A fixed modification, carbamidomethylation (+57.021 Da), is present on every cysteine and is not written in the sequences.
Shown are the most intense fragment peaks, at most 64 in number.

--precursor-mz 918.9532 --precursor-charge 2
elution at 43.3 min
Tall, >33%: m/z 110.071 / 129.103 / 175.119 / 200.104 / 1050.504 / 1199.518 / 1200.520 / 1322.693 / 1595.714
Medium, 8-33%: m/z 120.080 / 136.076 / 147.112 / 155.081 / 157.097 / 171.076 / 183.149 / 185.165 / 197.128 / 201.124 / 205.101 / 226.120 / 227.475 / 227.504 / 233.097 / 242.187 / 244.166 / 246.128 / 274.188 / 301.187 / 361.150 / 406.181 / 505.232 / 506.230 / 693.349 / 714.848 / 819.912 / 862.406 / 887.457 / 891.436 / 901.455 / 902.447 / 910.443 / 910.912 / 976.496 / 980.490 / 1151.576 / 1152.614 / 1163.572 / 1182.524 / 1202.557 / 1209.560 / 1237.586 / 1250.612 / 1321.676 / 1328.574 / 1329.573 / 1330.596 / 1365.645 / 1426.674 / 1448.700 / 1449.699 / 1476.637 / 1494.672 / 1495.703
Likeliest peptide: LKTEDSLMPEEEFLR
Estimated confidence: high
PTMs: none; Elemental formula: C80H129N19O28S; Monoisotopic mass: 1835.8975 Da; Share of listed intensity explained: 24%; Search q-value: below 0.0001; Order not fixed by the main ion series: M8-E10, E11-L14
Fragment matches:
y1	175.119
y13	1595.714
y8	1050.504
y7-H2O	901.455
y12	1494.672
y10	1250.612
F immonium	120.080
b2	242.187
y11	1365.645
parent-NH3²⁺	910.443
y14²⁺	862.406
y9	1163.572
y5	693.349

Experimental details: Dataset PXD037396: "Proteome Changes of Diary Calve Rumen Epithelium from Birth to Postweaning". organism=Bos taurus. Recorded for this sample: strain: Holstein; material: rumen epithelium. The proteins were cleaved with trypsin. Measured on Q Exactive HF (HCD).